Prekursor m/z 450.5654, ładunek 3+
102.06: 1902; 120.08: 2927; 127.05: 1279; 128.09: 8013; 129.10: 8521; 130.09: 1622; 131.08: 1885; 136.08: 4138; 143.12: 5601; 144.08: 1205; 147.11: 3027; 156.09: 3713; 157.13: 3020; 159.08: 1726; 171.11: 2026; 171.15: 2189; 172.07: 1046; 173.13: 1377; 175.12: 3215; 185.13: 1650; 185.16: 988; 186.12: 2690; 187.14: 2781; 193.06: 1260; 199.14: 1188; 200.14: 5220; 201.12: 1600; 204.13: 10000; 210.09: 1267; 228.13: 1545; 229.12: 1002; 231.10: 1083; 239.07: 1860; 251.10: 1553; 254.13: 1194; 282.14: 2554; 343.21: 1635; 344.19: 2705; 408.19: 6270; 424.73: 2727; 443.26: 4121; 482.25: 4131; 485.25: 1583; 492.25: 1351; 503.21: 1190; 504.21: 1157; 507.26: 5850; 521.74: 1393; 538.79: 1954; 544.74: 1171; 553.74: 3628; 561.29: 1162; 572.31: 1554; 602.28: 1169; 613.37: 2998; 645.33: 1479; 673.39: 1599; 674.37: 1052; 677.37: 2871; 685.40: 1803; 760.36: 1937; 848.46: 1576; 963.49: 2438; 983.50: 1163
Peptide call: ASTENVAGIVGM[+15.9949]GK
Chance of being right: 99%
Monoisotopic mass: 1348.6657 Da; Precursor error: +6.4 ppm; Explained intensity: 38%; Bonds covered: 8 of 13; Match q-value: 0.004; Taxon: Acetivibrio thermocellus; Precursor neutral mass: 1348.674 Da; Order not fixed by the main ion series: A1-S2, T3-N5, G8-I9, G11-M12
Explained peaks: [(102.06, "Imm-E"), (129.10, "y1-H2O"), (130.09, "y1-NH3"), (131.08, "a2"), (147.11, "y1"), (159.08, "b2"), (186.12, "y2-H2O"), (204.13, "y2"), (228.13, "int. VAG"), (254.13, "y5(2+)"), (344.19, "y4-CH4SO"), (408.19, "y4"), (443.26, "y5-CH4SO"), (503.21, "b5"), (507.26, "y5"), (602.28, "b6"), (613.37, "y7-CH4SO"), (677.37, "y7")]

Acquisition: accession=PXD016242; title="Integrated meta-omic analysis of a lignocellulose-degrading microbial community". Conditions of this sample: organism: SEM1b microbial consortium (Ruminiclostridium thermocellum, Coprothermobacter proteolyticus, Methanothermobacter thermautotrophicus and others); material: cells from culture; medium: spruce cellulose medium; time: 38 h. Digestion protease: trypsin. Instrument: Q Exactive (fragmentation by HCD).